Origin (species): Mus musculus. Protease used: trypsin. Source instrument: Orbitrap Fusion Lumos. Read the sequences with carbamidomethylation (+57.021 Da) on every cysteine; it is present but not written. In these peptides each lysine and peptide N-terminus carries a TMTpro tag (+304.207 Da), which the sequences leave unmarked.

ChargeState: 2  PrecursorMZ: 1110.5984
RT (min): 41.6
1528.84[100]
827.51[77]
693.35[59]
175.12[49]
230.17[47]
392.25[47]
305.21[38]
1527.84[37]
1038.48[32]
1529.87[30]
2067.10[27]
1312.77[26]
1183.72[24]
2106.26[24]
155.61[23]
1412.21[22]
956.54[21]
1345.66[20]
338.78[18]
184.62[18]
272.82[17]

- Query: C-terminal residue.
  R = arginine.

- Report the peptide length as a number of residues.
  The peptide has 13 residues.

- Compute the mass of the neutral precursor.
  2219.182 Da = 2 × (m/z − 1.00728).

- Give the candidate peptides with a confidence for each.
    SWDSEEILEGYKR, confident

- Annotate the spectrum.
    175.12 y1
  827.51 y4
  956.54 y5
  1527.84 y10
  392.25 b1
  693.35 b3
  1038.48 b6
  305.21 cleaved tag

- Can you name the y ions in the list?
  y1, y4, y5 and y10.